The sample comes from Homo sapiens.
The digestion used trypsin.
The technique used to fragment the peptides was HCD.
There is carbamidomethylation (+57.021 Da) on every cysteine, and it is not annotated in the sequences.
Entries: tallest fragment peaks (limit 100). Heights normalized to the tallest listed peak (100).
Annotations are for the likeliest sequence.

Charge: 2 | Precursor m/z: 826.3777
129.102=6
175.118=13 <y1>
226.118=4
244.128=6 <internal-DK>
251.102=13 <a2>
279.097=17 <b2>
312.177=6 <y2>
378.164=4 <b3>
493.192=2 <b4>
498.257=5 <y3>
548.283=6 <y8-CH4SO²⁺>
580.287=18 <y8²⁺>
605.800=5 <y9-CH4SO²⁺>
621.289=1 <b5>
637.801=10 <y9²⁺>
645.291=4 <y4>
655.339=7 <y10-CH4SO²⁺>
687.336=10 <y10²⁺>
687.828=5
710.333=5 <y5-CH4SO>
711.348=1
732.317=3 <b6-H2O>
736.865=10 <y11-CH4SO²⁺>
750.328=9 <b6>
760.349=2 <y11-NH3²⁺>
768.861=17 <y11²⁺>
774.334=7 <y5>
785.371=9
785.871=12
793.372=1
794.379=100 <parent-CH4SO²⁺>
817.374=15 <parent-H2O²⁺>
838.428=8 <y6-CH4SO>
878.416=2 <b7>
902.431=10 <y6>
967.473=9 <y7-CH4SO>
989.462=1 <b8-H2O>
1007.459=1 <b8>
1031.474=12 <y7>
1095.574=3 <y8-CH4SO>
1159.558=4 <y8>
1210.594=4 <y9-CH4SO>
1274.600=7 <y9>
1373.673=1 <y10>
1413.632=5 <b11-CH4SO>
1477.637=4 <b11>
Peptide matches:
  DYVDKEKEM[+15.9949]WHR (0.99)
Chemical formula: C72H106N20O23S
Theoretical neutral mass: 1650.7460 Da
Share of listed intensity explained: 91%
Backbone bonds with an ion: 11 of 11